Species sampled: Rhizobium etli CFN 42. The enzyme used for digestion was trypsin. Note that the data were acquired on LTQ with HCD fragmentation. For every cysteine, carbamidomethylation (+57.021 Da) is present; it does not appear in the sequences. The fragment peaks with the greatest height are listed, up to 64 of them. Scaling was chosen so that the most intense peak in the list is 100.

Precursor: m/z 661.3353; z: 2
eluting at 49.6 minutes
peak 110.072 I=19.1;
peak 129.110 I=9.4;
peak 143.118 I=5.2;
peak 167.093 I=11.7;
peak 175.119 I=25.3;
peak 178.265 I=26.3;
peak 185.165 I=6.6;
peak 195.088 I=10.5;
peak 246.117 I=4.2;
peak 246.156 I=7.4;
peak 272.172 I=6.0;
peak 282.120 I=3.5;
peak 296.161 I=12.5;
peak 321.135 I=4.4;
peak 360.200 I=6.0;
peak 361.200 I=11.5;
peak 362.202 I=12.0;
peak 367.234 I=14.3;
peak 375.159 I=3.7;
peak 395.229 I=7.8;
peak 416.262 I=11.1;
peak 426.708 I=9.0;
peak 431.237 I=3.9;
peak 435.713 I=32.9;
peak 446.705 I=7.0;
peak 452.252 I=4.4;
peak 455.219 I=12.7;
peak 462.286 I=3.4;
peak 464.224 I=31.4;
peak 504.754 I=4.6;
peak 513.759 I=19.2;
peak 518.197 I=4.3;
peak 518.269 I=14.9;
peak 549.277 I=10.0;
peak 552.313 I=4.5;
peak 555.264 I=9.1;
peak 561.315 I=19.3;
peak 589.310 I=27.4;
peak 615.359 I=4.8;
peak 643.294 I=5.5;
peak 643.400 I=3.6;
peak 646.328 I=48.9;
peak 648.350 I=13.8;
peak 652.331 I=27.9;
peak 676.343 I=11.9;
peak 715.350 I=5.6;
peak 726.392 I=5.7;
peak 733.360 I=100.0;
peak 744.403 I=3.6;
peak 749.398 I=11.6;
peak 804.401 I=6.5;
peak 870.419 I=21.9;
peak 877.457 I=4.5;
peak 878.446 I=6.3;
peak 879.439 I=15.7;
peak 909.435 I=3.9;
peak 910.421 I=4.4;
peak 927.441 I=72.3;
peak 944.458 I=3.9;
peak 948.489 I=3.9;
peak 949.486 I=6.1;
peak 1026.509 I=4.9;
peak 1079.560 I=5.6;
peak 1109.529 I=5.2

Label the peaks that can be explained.
- y1, 175.119
- y3, 360.200
- y4, 431.237
- y5, 518.269
- y7, 646.328
- y9, 870.419
- y9^2, 435.713
- y10, 927.441
- y10^2, 464.224
- y11, 1026.509
- y11^2, 513.759
- y12^2, 549.277
- b3, 296.161
- b4, 395.229
- b5, 452.252
- b6, 589.310
- b7, 676.343
- b8, 733.360
- b9, 804.401
- y9-18^2, 426.708
- y10-18, 909.435
- y10-17, 910.421
- y10-18^2, 455.219
- y11-18^2, 504.754
- b8-18, 715.350
- b11-18, 944.458
- a4, 367.234
- a6, 561.315
- a7, 648.350
- p-18^2, 652.331
- internal GH-28, 167.093
- internal GH, 195.088
- internal GHS, 282.120
- immonium H, 110.072

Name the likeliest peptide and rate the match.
{"(-17.03)-QIAVGHSGASAGQR": "99%"}

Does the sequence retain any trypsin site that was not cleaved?
Missed sites: 0.

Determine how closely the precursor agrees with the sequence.
Taking 661.3340 as the calculated m/z, the error equals +2.0 ppm.

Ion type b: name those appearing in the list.
b3, b4, b5, b6, b7, b8 and b9.